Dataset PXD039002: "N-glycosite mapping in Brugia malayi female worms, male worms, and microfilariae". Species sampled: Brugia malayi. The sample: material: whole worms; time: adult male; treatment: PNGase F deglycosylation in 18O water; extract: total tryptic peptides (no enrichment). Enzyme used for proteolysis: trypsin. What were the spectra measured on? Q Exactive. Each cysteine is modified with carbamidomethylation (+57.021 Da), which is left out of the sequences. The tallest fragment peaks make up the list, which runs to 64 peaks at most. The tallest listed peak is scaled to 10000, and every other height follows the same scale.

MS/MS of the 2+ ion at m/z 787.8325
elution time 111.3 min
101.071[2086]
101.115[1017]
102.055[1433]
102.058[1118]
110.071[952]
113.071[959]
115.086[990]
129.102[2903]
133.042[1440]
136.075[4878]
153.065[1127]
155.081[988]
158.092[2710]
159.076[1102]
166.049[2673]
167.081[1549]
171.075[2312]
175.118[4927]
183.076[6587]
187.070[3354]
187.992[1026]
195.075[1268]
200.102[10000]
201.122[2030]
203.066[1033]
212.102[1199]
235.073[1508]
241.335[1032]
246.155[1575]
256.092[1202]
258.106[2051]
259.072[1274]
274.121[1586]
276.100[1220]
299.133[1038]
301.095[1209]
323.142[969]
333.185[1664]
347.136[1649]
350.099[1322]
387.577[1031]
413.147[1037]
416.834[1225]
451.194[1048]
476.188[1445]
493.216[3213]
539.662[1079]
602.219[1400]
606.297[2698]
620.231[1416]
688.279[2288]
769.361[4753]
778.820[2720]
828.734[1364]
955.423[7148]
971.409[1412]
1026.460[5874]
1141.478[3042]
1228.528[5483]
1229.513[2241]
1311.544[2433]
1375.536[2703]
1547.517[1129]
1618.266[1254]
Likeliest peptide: AQM[Oxidation]SDAGEYICSAR
Match confidence: secure
PTMs: oxidation on M3 | Elemental formula: C62H99N19O25S2 | Monoisotopic mass: 1573.6501 Da | Matched intensity: 69% | Measured neutral mass: 1573.650 Da
Marked peaks:
y1 175.118
y2 246.155
y3 333.185
y4 493.216
y5 606.297
y6 769.361
y8 955.423
y9 1026.460
y10 1141.478
y11 1228.528
y12 1375.536
y12²⁺ 688.279
b2 200.102
b3 347.136
b6 620.231
y1-NH3 158.092
y4-NH3 476.188
b2-NH3 183.076
b6-H2O 602.219
precursor-H2O²⁺ 778.820
int(SA) 159.076
int(DA) 187.070
int(SD) 203.066
int(M[Oxidation]S) 235.073
int(AGE) 258.106
int(IC) 274.121
int(QM[Oxidation]) 276.100
int(M[Oxidation]SD) 350.099
immonium Q 101.071
immonium E 102.055
immonium C(cam) 133.042
immonium Y 136.075